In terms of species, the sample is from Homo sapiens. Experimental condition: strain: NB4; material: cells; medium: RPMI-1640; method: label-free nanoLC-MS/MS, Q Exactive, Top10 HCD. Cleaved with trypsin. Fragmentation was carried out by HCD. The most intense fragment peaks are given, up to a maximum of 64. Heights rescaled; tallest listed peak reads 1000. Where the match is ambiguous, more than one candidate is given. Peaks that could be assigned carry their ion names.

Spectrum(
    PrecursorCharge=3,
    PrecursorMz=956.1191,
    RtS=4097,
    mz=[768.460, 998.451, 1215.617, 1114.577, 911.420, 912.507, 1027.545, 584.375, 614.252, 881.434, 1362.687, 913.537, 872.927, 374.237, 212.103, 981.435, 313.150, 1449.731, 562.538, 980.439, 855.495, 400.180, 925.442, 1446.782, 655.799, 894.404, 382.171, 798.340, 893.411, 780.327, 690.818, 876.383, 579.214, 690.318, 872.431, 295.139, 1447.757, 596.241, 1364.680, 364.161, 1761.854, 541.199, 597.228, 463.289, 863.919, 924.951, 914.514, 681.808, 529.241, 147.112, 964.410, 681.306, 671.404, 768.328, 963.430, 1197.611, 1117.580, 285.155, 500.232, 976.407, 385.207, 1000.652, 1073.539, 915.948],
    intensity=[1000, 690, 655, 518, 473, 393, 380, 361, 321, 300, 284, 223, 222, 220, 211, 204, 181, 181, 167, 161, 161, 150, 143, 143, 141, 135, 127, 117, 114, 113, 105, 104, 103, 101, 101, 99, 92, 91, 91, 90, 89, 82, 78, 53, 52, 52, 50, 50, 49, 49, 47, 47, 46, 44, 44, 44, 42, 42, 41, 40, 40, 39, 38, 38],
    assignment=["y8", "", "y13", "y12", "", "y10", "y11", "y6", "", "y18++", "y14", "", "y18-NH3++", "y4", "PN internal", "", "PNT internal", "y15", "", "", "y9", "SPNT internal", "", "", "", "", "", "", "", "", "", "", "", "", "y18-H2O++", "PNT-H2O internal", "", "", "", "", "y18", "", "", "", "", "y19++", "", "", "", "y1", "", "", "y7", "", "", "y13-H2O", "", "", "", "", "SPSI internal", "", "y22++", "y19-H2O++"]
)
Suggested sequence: (carb)-M(ox)QNNSSPSISPNTSFTSDGSPSPLGGIK, fairly high, 90%
Modifications: carbamylation on the N-terminus and oxidation on M1
Formula: C118H188N34O47S
Calculated mass: 2865.3087 Da
Intensity explained: 54%
Source protein: 5'-3' exoribonuclease 2 (XRN2, Q9H0D6)
Precursor neutral mass: 2865.335 Da
Order taken from the database: M1-S6, P7-I9, P11-T13, P23-L24, G25-I27